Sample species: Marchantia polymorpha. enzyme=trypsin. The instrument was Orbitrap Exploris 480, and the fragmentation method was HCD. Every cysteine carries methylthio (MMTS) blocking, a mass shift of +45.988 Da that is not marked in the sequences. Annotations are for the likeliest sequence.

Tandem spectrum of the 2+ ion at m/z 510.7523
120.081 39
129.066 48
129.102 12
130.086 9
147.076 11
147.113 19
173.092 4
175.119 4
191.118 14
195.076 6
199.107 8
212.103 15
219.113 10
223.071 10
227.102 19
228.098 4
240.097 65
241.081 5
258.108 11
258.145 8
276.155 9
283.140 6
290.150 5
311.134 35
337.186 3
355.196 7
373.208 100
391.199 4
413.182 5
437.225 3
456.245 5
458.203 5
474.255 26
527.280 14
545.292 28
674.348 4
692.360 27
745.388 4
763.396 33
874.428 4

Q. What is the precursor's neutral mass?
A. Neutral mass: 1019.490 Da; formula: (m/z − 1.00728) × 2.

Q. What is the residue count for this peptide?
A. The peptide is 9 residues long.

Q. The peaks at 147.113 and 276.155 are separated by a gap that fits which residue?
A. The residue matching the gap of 129.042 is glutamate (E), residue mass 129.043.

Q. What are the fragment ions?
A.
- y1, 147.113
- y2, 276.155
- y3, 373.208
- y4, 474.255
- y5, 545.292
- y6, 692.360
- y7, 763.396
- b2, 258.108
- y1-H2O, 129.102
- y1-NH3, 130.086
- y2-H2O, 258.145
- y3-H2O, 355.196
- y4-H2O, 456.245
- y5-H2O, 527.280
- y6-H2O, 674.348
- y7-H2O, 745.388
- y8-NH3, 874.428
- y8-H2O++, 437.225
- b2-H2O, 240.097
- b2-NH3, 241.081
- b3-H2O, 311.134
- b4-H2O, 458.203
- int AT, 173.092
- int AF-CO, 191.118
- int TP, 199.107
- int AF, 219.113
- int PE, 227.102
- int AFA, 290.150
- int AFAT, 391.199
- imm F, 120.081

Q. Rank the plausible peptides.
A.
1. EQAFATPEK, probability 0.99

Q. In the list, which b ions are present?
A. b2.

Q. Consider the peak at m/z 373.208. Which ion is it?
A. For m/z 373.208, the assignment is y3: the last 3 residues (PEK), charge 1+.

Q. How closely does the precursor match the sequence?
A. Calculation gives m/z 510.7535, hence an error of -2.3 ppm.

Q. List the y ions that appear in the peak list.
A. y1, y2, y3, y4, y5, y6 and y7.